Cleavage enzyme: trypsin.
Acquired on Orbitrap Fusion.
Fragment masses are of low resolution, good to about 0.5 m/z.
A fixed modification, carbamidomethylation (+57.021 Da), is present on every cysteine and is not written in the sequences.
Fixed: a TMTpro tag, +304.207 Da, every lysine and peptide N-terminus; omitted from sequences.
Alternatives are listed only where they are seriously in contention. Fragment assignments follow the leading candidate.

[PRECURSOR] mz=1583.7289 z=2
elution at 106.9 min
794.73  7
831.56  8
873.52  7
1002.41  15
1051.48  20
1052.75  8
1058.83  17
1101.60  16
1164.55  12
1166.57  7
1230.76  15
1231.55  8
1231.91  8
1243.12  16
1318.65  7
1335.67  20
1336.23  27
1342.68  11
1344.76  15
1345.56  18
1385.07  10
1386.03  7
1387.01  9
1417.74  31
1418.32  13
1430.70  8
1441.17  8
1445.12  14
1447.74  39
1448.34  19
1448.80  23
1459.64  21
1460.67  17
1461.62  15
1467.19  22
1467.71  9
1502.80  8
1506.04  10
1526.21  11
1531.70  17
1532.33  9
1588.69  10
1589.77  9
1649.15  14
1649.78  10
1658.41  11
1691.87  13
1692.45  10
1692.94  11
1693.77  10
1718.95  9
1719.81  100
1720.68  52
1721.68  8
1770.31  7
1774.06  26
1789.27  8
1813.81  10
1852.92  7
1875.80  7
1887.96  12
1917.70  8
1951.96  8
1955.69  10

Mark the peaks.
873.52 -> b5+, 1002.41 -> b6+, 1051.48 -> y10+, 1101.60 -> b7+, 1164.55 -> y11+, 1230.76 -> b8+, 1344.76 -> b9+, 1430.70 -> y14-NH3+, 1447.74 -> y14+, 1459.64 -> b10+, 1460.67 -> b10+ iso1, 1588.69 -> b11+, 1589.77 -> b11+ iso1, 1691.87 -> a12+, 1719.81 -> b12+, 1720.68 -> b12+ iso1, 1887.96 -> b14+

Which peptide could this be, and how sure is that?
SHCLAEVENDEMPADLPSLAADYVES [0.99]